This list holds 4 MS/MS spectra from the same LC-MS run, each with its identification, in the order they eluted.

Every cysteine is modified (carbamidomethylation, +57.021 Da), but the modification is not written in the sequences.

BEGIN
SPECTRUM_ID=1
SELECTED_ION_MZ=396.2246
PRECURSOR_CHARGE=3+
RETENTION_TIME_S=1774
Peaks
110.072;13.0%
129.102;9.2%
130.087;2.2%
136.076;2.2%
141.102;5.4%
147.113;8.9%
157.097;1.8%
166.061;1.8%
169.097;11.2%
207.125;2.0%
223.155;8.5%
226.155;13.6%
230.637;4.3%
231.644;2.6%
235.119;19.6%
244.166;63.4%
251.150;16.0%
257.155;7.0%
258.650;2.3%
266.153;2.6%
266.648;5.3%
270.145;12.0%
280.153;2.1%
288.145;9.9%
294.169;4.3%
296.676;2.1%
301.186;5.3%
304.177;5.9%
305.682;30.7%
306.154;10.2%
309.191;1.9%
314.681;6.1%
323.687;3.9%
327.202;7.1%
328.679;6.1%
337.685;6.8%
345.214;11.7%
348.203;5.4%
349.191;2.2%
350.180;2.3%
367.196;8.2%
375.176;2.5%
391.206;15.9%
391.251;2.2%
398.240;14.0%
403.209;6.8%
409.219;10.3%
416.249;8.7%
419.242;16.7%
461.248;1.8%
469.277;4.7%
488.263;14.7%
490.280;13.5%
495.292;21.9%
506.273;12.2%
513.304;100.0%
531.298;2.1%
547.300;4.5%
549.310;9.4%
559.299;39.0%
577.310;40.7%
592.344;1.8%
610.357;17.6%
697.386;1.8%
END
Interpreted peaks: 147.113 -> y1 +K, 244.166 -> y2 +P, 345.214 -> y3 +T, 416.249 -> y4 +A, 513.304 -> y5 +P, 257.155 -> y5^2+, 610.357 -> y6 +P, 305.682 -> y6^2+, 697.386 -> y7 +S, 169.097 -> b2 +AP, 306.154 -> b3 +H, 419.242 -> b4 +L, 490.280 -> b5 +A, 577.310 -> b6 +S, 337.685 -> b7^2+ +P, 129.102 -> y1-18, 130.087 -> y1-17, 226.155 -> y2-18, 327.202 -> y3-18, 398.240 -> y4-18, 495.292 -> y5-18, 592.344 -> y6-18, 296.676 -> y6-18^2+, 549.310 -> y11-18^2+, 288.145 -> b3-18, 559.299 -> b6-18, 280.153 -> b6-18^2+, 328.679 -> b7-18^2+, 141.102 -> a2, 207.125 -> int PH-28, 223.155 -> int HL-28, 235.119 -> int PH, 251.150 -> int HL, 270.145 -> int PAT, 348.203 -> int PHL, 367.196 -> int PPAT, 409.219 -> int HLAS, 506.273 -> int PHLAS, 110.072 -> imm. H
Best candidate: APHLASPPATPK, probability 99%

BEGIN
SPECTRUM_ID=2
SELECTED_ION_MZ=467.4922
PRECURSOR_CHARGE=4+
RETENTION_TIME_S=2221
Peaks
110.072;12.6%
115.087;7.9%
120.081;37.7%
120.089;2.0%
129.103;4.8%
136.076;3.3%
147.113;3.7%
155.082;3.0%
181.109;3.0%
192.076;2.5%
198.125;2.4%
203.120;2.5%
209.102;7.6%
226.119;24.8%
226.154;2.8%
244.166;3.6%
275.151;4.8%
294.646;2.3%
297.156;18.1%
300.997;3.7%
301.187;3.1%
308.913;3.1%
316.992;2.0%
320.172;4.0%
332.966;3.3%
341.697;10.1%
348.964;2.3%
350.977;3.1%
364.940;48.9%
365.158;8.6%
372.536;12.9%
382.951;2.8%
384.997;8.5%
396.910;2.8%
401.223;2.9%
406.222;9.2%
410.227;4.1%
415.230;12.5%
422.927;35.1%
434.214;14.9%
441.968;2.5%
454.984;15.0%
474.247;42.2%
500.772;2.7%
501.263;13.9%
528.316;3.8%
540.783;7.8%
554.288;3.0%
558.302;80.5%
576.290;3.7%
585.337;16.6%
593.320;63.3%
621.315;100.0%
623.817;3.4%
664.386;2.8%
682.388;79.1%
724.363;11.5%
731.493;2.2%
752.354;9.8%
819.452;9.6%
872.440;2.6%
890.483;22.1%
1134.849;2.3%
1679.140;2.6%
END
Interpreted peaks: 147.113 -> y1 +K, 244.166 -> y2 +P, 301.187 -> y3 +G, 415.230 -> y5 +GG, 528.316 -> y6 +L, 585.337 -> y7 +G, 682.388 -> y8 +P, 341.697 -> y8^2+, 819.452 -> y9 +H, 410.227 -> y9^2+, 890.483 -> y10 +A, 558.302 -> y12^2+ +PQ, 372.536 -> y12^3+, 623.817 -> y13^2+ +M, 320.172 -> b2 +RY, 474.247 -> b4 +PG, 621.315 -> b5 +F, 752.354 -> b6 +M, 129.103 -> y1-18, 226.154 -> y2-18, 501.263 -> y11-17^2+, 593.320 -> a5, 724.363 -> a6, 155.082 -> int PG, 181.109 -> int AH-28, 198.125 -> int PQ-28, 209.102 -> int AH, 226.119 -> int PQ, 297.156 -> int PQA, 434.214 -> int PQAH, 110.072 -> imm. H, 120.081 -> imm. F, 136.076 -> imm. Y
Best candidate: RYPGFMPQAHPGLGGGPK, probability 99%

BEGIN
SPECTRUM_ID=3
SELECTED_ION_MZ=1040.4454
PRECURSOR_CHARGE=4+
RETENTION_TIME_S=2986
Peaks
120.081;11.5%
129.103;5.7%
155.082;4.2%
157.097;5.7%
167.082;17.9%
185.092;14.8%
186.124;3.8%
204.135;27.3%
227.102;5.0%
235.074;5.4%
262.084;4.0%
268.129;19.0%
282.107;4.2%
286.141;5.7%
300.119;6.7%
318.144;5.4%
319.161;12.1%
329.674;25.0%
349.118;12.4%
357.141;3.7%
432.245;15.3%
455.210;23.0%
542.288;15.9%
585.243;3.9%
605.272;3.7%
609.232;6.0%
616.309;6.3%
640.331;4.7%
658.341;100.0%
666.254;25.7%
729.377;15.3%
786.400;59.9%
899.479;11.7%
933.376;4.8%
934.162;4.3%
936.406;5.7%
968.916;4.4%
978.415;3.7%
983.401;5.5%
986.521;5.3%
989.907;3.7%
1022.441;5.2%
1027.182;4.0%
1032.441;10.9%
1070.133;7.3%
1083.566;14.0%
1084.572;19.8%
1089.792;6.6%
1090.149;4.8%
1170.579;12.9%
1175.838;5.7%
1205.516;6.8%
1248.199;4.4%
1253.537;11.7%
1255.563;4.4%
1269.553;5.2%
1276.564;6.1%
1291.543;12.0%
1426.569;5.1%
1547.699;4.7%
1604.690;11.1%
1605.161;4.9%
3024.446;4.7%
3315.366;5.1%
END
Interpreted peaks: 204.135 -> y2 +GK, 319.161 -> y3 +D, 432.245 -> y4 +L, 658.341 -> y6 +PE, 329.674 -> y6^2+, 729.377 -> y7 +A, 786.400 -> y8 +G, 899.479 -> y9 +L, 986.521 -> y10 +S, 1083.566 -> y11 +P, 542.288 -> y11^2+, 129.103 -> y1-18, 186.124 -> y2-18, 640.331 -> y6-18, 155.082 -> int GP, 157.097 -> int PS-28, 167.082 -> int PS-18, 185.092 -> int PS, 227.102 -> int PE, 235.074 -> int SM[+15.9949], 262.084 -> int M[+15.9949]N, 268.129 -> int PST-18, 282.107 -> int PSD-18, 286.141 -> int PST, 300.119 -> int PSD, 318.144 -> int GPY, 349.118 -> int SM[+15.9949]N, 357.141 -> int PSDG, 609.232 -> int PYSM[+15.9949]N, 120.081 -> imm. F
Best candidate: PCDFIGPYSM[+15.9949]NPSTPSDGTFGQGFHCDSPSLGAPELDGK, probability 90%

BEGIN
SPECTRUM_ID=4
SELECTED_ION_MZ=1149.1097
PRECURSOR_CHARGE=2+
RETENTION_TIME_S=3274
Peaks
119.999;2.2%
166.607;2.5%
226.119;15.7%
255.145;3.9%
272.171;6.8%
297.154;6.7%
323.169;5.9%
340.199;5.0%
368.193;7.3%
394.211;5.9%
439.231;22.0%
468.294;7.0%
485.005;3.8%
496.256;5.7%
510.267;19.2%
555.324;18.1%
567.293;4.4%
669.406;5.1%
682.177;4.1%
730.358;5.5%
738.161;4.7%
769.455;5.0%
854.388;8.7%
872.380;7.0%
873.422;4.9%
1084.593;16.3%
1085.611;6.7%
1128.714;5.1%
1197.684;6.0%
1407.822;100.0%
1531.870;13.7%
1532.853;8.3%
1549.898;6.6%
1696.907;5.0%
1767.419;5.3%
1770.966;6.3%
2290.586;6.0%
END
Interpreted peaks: 272.171 -> y2 +PR, 468.294 -> y4 +PV, 555.324 -> y5 +S, 769.455 -> y7 +TL, 1084.593 -> y10 +SDL, 1197.684 -> y11 +L, 1407.822 -> y13 +PL, 510.267 -> b7, 730.358 -> b9 +YG, 255.145 -> y2-17, 872.380 -> b10-18
Best candidate: PAAAAAGYGCPLLSDLTLSPVPR, probability 90%

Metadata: Sample source (organism): Homo sapiens. Spectra were acquired by HCD fragmentation.